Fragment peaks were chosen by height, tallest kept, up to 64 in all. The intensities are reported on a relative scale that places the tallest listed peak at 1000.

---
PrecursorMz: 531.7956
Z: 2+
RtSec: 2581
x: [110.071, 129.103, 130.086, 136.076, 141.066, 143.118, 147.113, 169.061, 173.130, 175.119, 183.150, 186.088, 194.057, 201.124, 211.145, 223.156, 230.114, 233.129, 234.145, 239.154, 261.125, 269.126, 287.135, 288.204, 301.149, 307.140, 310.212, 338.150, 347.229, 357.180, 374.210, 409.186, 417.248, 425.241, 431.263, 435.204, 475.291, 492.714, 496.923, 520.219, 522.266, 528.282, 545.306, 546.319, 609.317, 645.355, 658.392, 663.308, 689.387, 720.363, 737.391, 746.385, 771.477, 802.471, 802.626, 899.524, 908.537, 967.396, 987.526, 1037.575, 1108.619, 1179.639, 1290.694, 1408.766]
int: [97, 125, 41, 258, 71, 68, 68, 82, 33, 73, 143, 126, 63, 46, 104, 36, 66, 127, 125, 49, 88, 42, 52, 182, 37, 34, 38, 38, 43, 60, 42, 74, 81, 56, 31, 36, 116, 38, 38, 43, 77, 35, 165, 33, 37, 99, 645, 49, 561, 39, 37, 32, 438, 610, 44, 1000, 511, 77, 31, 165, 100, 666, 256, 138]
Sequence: YPLVDGALSK (confident)
Modified residues: none
Elemental formula: C49H79N11O15
Mass error: +0.9 ppm
Matched intensity: 38%
Bond coverage: 7 of 9
Precursor neutral mass: 1061.577 Da
Peaks accounted for: [(899.524, "y9+"), (802.471, "y8+"), (689.387, "y7+"), (136.076, "Imm-Y"), (233.129, "a2+"), (234.145, "y2+"), (129.103, "y1-H2O+"), (475.291, "y5+"), (261.125, "b2+"), (147.113, "y1+"), (357.180, "int. DGAL"), (425.241, "int. PLVD"), (347.229, "y3+"), (374.210, "b3+"), (130.086, "y1-NH3+"), (310.212, "int. PLV")]
Probably co-isolated: ANTQAAEHILQEIR [z=3] - y1+ 175.119, b2+ 186.088, b3+ 287.135, y2+ 288.204, y3+ 417.248, y4+ 545.306, y5+ 658.392, y6+ 771.477, y7+ 908.537, y8+ 1037.575, y9+ 1108.619, y12+ 1408.766

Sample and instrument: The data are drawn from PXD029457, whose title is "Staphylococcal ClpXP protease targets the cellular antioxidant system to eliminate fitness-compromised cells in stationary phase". Taxonomy: Staphylococcus aureus. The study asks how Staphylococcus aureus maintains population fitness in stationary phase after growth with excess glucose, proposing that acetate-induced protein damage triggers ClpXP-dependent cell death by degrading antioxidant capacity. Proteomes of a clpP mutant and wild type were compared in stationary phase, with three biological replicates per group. The proteins had been digested by trypsin. Instrument for these spectra: Orbitrap Fusion Lumos.